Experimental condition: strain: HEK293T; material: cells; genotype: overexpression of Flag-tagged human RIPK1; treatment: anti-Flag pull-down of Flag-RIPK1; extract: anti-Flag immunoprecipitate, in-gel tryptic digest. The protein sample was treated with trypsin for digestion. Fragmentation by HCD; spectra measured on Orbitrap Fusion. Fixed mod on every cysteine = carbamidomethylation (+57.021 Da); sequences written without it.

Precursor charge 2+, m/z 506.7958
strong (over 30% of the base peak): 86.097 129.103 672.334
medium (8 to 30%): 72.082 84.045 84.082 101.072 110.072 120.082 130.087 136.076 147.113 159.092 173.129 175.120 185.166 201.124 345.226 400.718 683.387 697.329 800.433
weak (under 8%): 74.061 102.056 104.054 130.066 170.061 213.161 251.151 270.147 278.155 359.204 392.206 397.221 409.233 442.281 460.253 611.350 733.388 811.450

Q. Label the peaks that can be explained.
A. y1 = 175.120, y3 = 345.226, y4 = 460.253, y6 = 672.334, y7 = 800.433, y7++ = 400.718, b2 = 213.161, y7-NH3++ = 392.206, a2 = 185.166, imm. V = 72.082, imm. K-NH3 = 84.082, imm. L/I = 86.097

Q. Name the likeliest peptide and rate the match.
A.
1. LVKPDDIGR | 0.98

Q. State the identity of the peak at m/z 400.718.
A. The ion at m/z 400.718 is y7++, corresponding to the last 7 residues (KPDDIGR), charge 2+.

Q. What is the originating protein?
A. F-box only protein 5 (FBXO5, Q9UKT4), residues 62 to 70.